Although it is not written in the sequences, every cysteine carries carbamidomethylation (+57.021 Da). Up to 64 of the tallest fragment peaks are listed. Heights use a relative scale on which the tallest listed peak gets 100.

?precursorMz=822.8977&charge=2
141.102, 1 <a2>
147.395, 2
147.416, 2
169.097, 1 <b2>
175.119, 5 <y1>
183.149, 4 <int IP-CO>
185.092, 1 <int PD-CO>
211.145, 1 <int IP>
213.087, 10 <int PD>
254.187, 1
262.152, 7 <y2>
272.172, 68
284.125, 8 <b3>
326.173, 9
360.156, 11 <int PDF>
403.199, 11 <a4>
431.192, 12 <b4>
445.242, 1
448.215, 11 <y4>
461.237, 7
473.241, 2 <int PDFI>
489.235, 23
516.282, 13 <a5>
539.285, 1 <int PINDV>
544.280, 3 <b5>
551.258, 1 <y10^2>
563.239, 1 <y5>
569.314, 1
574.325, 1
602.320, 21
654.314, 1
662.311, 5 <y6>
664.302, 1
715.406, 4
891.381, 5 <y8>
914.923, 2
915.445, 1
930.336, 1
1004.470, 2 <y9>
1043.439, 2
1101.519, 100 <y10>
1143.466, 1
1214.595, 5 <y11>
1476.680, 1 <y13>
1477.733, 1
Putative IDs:
  APDFIPINDVN[Deamidated]GESR 0.99
PTMs: deamidation on N11
Molecular formula: C71H109N19O26
Matched intensity: 60%
Bond coverage: 11 of 14
Organism: Trichoplusia ni
Neutral mass: 1643.781 Da

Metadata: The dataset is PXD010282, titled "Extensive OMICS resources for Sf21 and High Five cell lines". The study's record names Spodoptera frugiperda and Trichoplusia ni. Sample details: strain: High Five; material: cells; extract: tryptic peptides, high pH reversed-phase prefractionated; method: MaxQuant Andromeda peak list, HCD FTMS. Digestion protease: trypsin. Fragments with a clear isotope pattern were recalculated as singly charged ions.